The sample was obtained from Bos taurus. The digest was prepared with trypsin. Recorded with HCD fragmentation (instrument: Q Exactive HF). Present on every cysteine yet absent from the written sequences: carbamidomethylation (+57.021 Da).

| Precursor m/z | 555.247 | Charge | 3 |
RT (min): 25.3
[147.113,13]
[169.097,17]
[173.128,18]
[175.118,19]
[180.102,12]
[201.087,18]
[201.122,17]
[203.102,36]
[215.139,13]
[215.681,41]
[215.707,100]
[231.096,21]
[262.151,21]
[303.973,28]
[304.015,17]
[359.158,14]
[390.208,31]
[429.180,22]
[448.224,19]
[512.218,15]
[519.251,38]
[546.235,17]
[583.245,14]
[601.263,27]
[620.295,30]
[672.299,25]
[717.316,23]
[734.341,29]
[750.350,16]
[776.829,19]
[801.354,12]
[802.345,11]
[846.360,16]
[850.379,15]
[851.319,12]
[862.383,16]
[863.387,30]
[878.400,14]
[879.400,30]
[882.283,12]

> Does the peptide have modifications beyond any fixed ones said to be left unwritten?
No modifications to list.

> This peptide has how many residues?
It contains 15 residues.

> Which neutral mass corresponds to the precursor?
A neutral mass of 1662.719 Da follows from (m/z − 1.00728) × 3.

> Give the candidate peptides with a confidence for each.
- PAMETAAEENTEQSR [99%]

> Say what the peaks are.
175.118 [y1]; 262.151 [y2]; 390.208 [y3]; 519.251 [y4]; 620.295 [y5]; 734.341 [y6]; 863.387 [y7]; 169.097 [b2]; 429.180 [b4]; 601.263 [b6]; 672.299 [b7]; 717.316 [y6-NH3]; 359.158 [y6-NH3^2+]; 846.360 [y7-NH3]; 512.218 [b5-H2O]; 583.245 [b6-H2O]; 201.087 [AE internal]; 203.102 [ET-CO internal]; 231.096 [ET internal]

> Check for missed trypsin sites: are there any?
None present.

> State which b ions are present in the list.
b2, b4, b6 and b7.